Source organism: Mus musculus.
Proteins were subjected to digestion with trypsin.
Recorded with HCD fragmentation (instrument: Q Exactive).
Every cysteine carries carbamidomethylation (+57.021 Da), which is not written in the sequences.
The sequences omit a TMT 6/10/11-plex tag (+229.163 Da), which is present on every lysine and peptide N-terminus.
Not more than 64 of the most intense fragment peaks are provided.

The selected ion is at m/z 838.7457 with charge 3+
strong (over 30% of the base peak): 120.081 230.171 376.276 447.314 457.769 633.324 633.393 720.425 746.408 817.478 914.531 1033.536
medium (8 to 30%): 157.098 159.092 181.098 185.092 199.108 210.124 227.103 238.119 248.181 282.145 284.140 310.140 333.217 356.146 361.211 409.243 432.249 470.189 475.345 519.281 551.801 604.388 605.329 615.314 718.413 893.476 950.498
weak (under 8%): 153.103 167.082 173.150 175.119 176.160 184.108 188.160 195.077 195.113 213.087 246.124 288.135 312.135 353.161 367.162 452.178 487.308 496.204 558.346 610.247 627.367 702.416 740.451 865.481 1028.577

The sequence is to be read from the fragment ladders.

Converting the precursor at m/z 838.7457 (3+) to neutral mass gives 2513.215 Da.

y series, C-terminal end first, starting from the mass of water plus a proton (19.018):
y1 376.276: +357.258 = K(+229.16)
y2 447.314: +71.038 = A
y3 633.393: +186.079 = W
y4 720.425: +87.032 = S
y5 817.478: +97.053 = P
y6 914.531: +97.053 = P
y7 1028.577: +114.046 = N
Difference between MH+ and the last y ion: 1485.65 = residues left unassigned

Reading the b ions from the N-terminus, with a proton (1.007) as the start:
b1 361.211: +360.204 = M with the terminal +229.16
b2 432.249: +71.038 = A
b3 519.281: +87.032 = S
b4 633.324: +114.043 = N
b5 746.408: +113.084 = L/I
b6 893.476: +147.068 = F
b7 950.498: +57.022 = G

Joining the ladders at b 950.498 and y 1028.577: 536.15 = residues left unassigned

These singly charged ions give only part of the sequence: MASNLFG[536.15 Da]NPPSWAK. Mass does not tell L from I, so L stands for either.

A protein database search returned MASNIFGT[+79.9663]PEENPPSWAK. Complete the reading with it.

- T[+79.9663]PEE: calculated 536.152, observed 536.15
The peptide's calculated mass is 2513.207 Da.

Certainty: 99%
What each peak is:
376.276 y1
447.314 y2
633.393 y3
720.425 y4
817.478 y5
409.243 y5²⁺
914.531 y6
457.769 y6²⁺
1028.577 y7
361.211 b1
432.249 b2
519.281 b3
633.324 b4
746.408 b5
893.476 b6
950.498 b7
702.416 y4-H2O
615.314 b4-H2O
1033.536 b8-H3PO4
333.217 a1
605.329 a4
718.413 a5
865.481 a6
157.098 internal PS-CO
167.082 internal PS-H2O
185.092 internal PS
195.113 internal PP
199.108 internal PE-CO
227.103 internal PE
282.145 internal PPS
356.146 internal PEE
470.189 internal PEEN
120.081 immonium F
159.092 immonium W
230.171 intact tag